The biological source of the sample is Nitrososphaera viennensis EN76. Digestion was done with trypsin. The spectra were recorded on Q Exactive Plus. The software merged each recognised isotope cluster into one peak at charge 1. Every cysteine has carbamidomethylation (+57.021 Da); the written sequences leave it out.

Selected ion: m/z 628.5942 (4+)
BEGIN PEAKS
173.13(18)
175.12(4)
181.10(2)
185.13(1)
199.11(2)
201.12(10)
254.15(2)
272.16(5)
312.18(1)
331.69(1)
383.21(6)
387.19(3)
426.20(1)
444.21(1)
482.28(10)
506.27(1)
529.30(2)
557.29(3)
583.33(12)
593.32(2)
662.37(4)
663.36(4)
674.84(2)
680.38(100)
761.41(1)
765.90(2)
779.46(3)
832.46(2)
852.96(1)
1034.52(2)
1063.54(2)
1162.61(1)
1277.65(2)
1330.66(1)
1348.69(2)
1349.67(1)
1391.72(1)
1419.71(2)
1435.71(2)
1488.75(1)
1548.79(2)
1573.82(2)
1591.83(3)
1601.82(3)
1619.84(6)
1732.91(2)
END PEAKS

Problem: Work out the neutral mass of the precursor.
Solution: M = (m/z − 1.00728) × 4 = 2510.348 Da.

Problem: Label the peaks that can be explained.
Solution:
680.38  y6
173.13  a2
583.33  y5
201.12  b2
482.28  y4
1619.84  b16
383.21  y3
272.16  b3
175.12  y1
662.37  y6-H2O
779.46  y7
1591.83  a16
557.29  b6
1601.82  b16-H2O
387.19  b4
1034.52  b10
199.11  int PT
1732.91  b17
1548.79  b15
1435.71  b14
765.90  b15-H2O++
832.46  b8
181.10  int PT-H2O
254.15  b3-H2O
529.30  a6
674.84  b13++
312.18  y2
426.20  b5-H2O
185.13  int LA
1162.61  b11
444.21  b5
1330.66  b13-H2O
331.69  y6-H2O++
506.27  int PTVAH

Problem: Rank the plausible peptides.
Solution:
#1 SLADGIKFSDKDASIALVPTVAHR (prob. 99%)